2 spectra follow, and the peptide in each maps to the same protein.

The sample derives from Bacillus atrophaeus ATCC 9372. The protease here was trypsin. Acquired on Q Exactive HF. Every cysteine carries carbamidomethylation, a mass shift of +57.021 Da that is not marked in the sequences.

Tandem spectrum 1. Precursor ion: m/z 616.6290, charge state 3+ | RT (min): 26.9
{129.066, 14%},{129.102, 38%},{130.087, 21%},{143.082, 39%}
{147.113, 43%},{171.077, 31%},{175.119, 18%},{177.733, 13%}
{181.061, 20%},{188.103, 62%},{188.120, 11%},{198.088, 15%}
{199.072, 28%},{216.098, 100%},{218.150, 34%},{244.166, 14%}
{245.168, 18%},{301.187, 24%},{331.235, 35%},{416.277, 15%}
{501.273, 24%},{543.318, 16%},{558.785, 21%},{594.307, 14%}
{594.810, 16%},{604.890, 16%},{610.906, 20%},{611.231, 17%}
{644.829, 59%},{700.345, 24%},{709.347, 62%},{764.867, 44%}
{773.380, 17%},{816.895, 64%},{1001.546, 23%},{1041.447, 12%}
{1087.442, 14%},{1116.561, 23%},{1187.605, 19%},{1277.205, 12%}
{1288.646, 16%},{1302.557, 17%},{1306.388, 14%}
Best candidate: NTSQETADNTSRPDIAK
Assignment confidence: 99%
Fragment matches:
147.11  y1+
218.15  y2+
331.24  y3+
543.32  y5+
1001.55  y9+
501.27  y9++
1116.56  y10+
558.79  y10++
1187.61  y11+
594.31  y11++
1288.65  y12+
644.83  y12++
709.35  y13++
773.38  y14++
816.90  y15++
216.10  b2+
129.10  y1-H2O+
130.09  y1-NH3+
700.35  y13-H2O++
764.87  y14-NH3++
198.09  b2-H2O+
199.07  b2-NH3+
188.10  a2+
594.81  y11++ isotope

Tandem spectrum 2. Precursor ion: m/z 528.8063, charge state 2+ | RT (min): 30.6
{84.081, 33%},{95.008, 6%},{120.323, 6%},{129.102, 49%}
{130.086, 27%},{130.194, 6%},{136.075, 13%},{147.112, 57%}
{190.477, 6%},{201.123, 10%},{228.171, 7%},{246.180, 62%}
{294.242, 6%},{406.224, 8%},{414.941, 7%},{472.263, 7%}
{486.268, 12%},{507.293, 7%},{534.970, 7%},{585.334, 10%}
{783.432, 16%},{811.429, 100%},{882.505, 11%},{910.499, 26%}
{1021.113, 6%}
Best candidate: VTERVPEVK
Assignment confidence: 99%
Fragment matches:
147.11  y1+
246.18  y2+
201.12  b2+
486.27  b4+
585.33  b5+
811.43  b7+
910.50  b8+
129.10  y1-H2O+
130.09  y1-NH3+
228.17  y2-H2O+
783.43  a7+
882.51  a8+
84.08  immonium K-NH3

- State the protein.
  Lipoprotein (BATR1942_05175, A0ABN3Z962).

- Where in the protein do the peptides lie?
  NTSQETADNTSRPDIAK (45-61), VTERVPEVK (66-74).

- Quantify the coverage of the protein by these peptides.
  Residues covered: 26; residues in the protein: 209; coverage: 12%.